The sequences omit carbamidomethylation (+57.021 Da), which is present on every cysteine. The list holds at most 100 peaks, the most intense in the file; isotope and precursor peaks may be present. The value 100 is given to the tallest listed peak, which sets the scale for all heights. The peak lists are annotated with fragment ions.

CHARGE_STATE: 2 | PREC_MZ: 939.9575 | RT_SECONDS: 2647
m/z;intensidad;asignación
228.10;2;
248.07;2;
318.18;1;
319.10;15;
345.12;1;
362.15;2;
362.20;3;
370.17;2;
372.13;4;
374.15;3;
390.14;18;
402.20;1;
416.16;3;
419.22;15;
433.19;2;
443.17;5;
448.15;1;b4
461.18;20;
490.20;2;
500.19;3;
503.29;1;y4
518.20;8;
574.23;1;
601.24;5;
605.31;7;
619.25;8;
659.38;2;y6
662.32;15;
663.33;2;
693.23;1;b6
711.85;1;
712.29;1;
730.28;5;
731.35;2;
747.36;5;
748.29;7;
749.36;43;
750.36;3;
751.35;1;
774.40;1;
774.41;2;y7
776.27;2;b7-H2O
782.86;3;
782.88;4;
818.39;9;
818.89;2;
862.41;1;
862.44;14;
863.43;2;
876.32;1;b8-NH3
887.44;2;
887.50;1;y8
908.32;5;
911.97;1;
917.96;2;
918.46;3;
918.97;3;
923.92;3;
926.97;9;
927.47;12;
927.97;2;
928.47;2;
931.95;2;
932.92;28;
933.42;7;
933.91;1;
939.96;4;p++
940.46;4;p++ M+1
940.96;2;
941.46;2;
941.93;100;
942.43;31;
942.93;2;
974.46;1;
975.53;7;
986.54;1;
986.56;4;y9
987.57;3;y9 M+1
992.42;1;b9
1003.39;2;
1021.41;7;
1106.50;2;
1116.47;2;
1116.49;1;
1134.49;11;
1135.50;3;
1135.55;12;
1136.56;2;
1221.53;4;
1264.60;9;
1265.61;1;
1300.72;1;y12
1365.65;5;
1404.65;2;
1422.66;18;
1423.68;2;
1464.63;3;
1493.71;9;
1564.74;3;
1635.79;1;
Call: MDSNMNTVVIDGVVTQR [0.90]
Modified residues: none; Error: +1.6 ppm; Explained intensity: 5%; Backbone bonds with an ion: 8 of 16; Protein match: DNA primase DnaG (dnaG, A0ABY6HNB0); Location: 412-428

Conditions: Source organism: Candidatus Lokiarchaeum ossiferum. The sample: material: formaldehyde-crosslinked cell lysate; treatment: anti-Lokiactin antibody pull-down; extract: immunoprecipitation, on-bead digest. Enzyme used for proteolysis: trypsin. Recorded on timsTOF HT.